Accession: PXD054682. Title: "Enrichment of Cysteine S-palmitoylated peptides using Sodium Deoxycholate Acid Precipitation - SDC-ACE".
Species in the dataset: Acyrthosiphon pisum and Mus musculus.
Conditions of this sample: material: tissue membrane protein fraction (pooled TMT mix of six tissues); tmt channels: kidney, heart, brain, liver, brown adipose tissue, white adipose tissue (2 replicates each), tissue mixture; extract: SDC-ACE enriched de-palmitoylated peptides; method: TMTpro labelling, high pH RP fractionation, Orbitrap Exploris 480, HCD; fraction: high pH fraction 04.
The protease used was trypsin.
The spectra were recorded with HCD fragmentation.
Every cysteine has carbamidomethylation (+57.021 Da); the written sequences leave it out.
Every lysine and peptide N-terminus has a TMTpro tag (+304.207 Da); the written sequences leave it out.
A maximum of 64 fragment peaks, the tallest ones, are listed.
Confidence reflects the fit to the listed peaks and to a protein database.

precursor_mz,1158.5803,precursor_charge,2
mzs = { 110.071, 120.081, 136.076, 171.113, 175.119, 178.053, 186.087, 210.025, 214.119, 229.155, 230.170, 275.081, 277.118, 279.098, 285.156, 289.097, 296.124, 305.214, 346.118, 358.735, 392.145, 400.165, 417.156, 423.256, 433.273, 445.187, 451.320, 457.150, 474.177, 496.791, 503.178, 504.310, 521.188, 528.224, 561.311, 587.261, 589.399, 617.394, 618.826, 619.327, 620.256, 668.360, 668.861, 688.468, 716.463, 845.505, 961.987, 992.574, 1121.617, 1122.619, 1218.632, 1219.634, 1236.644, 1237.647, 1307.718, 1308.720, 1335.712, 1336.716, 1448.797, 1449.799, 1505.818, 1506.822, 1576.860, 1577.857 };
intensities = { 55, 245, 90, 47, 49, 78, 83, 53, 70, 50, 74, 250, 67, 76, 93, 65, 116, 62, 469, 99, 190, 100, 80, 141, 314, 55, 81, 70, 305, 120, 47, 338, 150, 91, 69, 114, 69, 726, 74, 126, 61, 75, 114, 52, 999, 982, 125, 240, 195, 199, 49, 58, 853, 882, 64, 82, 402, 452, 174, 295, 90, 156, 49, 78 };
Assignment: QALVEFEDVLGACNAVNY
Assignment confidence: 99%
Mods: only the fixed ones | Theoretical neutral mass: 2315.1428 Da | Precursor mass error: +1.4 ppm | Matched intensity: 82% | Cleavages seen: 13 of 17 | From protein: Heterogeneous nuclear ribonucleoprotein L (Hnrnpl, Q8R081) | Protein's organism: Mus musculus | Observed mass: 2315.146 Da | Order taken from the database: C13-V16, N17-Y18
Labelled peaks: 716.463 is b4, 845.505 is b5, 1237.647 is b8 M+1, 1236.644 is b8, 617.394 is b3, 346.118 is int. ACN, 1336.716 is b9 M+1, 1335.712 is b9, 504.310 is b2, 433.273 is b1, 1449.799 is b10 M+1, 275.081 is int. CN, 120.081 is imm. F, 992.574 is b6, 1122.619 is b7 M+1, 1121.617 is b7, 392.145 is int. FED, 1448.797 is b10, 1506.822 is b11 M+1, 521.188 is int. EFED, 296.124 is y2, 285.156 is int. NAV, 136.076 is imm. Y, 1505.818 is b11, 186.087 is int. NA, 1308.720 is a9 M+1, 417.156 is int. ACNA, 1577.857 is b12 M+1, 279.098 is y2-NH3, 214.119 is int. VN, 589.399 is a3, 277.118 is int. EF, 289.097 is int. GAC, 1307.718 is a9, 305.214 is cleaved tag, 1219.634 is b8-H2O M+1, 445.187 is int. CNAV, 688.468 is a4, 1576.860 is b12, 1218.632 is b8-H2O, 171.113 is int. LG